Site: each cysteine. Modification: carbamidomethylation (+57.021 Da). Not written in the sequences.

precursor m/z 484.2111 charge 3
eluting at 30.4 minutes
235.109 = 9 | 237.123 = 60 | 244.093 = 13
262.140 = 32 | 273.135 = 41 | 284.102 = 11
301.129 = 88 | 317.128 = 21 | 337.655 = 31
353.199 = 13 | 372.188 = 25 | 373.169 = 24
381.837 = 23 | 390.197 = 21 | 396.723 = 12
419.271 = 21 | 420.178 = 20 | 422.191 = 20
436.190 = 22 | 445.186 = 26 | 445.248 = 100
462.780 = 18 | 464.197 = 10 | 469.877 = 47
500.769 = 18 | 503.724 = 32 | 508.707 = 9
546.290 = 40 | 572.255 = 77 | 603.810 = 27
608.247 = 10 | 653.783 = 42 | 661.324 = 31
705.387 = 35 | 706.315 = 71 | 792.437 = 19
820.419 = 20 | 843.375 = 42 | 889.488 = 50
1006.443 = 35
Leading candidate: [+43.0058]-TYHYHCGVQDK (99%)
Modifications: carbamylation on the N-terminus
Theoretical neutral mass: 1449.6095 Da
Explained intensity: 44%
Cleavages seen: 8 of 10
Protein match: PHD finger protein 6 (PHF6, Q8IWS0)
Organism: Homo sapiens
Precursor neutral mass: 1449.611 Da
Residues whose order the peaks leave open: G7-V8, D10-K11
Peak annotations: y2 at 262.140, internal CGV at 317.128, y3-H2O at 372.188, y3-NH3 at 373.169, y9^3+ at 381.837, y3 at 390.197, y7^2+ at 422.191, y10^3+ at 436.190, b3 at 445.186, y8^2+ at 503.724, y5 at 546.290, y9^2+ at 572.255, b4 at 608.247, y10^2+ at 653.783, y6 at 706.315, y7 at 843.375, y8 at 1006.443

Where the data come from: Species: Homo sapiens. Experimental condition: run type: fraction series; material: cell lysate tryptic digest; method: 2D SCX-RP UHPLC-MS/MS, long gradients; fraction: SCX 50 mM salt step. Digestion of the proteins employed trypsin. Fragmentation technique: HCD.